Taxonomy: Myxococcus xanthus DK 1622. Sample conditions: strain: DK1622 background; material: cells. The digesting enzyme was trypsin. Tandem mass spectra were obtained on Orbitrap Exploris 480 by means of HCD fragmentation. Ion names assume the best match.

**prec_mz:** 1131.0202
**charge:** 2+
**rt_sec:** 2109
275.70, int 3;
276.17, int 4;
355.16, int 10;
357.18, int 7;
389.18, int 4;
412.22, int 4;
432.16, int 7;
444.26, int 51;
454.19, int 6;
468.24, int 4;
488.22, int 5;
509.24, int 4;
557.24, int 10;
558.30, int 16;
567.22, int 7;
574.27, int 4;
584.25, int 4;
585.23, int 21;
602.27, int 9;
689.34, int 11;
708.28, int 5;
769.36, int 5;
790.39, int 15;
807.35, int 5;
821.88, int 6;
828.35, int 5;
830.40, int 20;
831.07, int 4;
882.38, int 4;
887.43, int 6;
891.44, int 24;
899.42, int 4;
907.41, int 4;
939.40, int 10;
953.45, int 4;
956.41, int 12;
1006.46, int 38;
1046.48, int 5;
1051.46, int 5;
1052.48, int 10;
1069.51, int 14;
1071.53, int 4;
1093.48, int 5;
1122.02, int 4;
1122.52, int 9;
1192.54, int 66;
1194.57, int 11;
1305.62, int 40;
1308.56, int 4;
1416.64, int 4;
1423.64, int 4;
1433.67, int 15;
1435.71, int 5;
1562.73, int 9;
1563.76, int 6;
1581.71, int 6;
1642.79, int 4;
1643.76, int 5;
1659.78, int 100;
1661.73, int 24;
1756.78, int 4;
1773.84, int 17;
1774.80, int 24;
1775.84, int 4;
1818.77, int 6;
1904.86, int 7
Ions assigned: 276.17 = y2, 355.16 = int(PEQ), 357.18 = b4, 432.16 = int(GEMN), 444.26 = y4, 488.22 = b5, 558.30 = y5, 574.27 = a6, 584.25 = b6-H2O, 585.23 = b6-NH3, 602.27 = b6, 689.34 = y6, 790.39 = y7, 821.88 = y14-NH3²⁺, 828.35 = b8, 830.40 = y14²⁺, 887.43 = y15²⁺, 891.44 = y8, 939.40 = b9-NH3, 956.41 = b9, 1006.46 = y9, 1052.48 = b10-NH3, 1069.51 = b10, 1093.48 = y19-H2O²⁺, 1122.02 = prec-H2O²⁺, 1122.52 = prec-NH3²⁺, 1192.54 = y10, 1305.62 = y11, 1416.64 = y12-NH3, 1433.67 = y12, 1562.73 = y13, 1659.78 = y14, 1756.78 = y15-NH3, 1773.84 = y15, 1904.86 = y16
ID: GLGEMNPEQLWDTTMNPATR
Assignment confidence: firm
Alternative assignments: none close
Modified residues: none
Chemical formula: C95H149N27O33S2
Precursor error: +0.3 ppm
Intensity explained: 75%
Bond coverage: 14 of 19
Source protein: DNA gyrase subunit B (gyrB, O33367)
Organism: Myxococcus xanthus
Neutral mass: 2260.026 Da